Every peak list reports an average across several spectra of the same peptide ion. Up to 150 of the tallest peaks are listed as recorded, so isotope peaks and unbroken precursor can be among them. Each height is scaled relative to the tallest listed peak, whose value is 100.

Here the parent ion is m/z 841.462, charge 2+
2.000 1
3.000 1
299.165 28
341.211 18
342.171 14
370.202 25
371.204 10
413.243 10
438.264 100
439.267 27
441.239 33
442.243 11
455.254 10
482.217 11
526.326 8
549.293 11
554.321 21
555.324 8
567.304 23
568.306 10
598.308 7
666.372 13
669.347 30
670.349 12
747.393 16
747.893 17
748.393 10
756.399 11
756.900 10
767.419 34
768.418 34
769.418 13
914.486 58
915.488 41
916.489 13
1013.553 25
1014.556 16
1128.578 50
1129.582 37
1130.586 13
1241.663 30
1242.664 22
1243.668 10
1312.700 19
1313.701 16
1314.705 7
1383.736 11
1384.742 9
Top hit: VAQAALDVFTVEPPPK (confidence 0.99)
Mods: none; Cleavages seen: 12 of 15; Order not shown by the fragments: V1-A2, P14-K16
Marked peaks: 341.211 y3, 438.264 y4, 567.304 y5, 666.372 y6, 767.419 y7, 914.486 y8, 1013.553 y9, 1128.578 y10, 1241.663 y11, 1312.700 y12, 1383.736 y13, 756.399 y14(2+), 299.165 b3, 370.202 b4, 441.239 b5, 554.321 b6, 669.347 b7, 768.418 b8, 549.293 y5-18, 747.393 y14-18(2+), 747.893 y14-17(2+), 413.243 a5, 526.326 a6, 342.171 internal-AQAA, 371.204 b4 iso1, 439.267 y4 iso1, 442.243 b5 iso1, 555.324 b6 iso1, 568.306 y5 iso1, 670.349 b7 iso1, 748.393 y14-17(2+) iso1, 756.900 y14(2+) iso1, 769.418 b8 iso1, 915.488 y8 iso1, 916.489 y8 iso2, 1014.556 y9 iso1, 1129.582 y10 iso1, 1130.586 y10 iso2, 1242.664 y11 iso1, 1243.668 y11 iso2, 1313.701 y12 iso1, 1314.705 y12 iso2, 1384.742 y13 iso1

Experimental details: Sample origin: Zea mays. Frag. method: CID.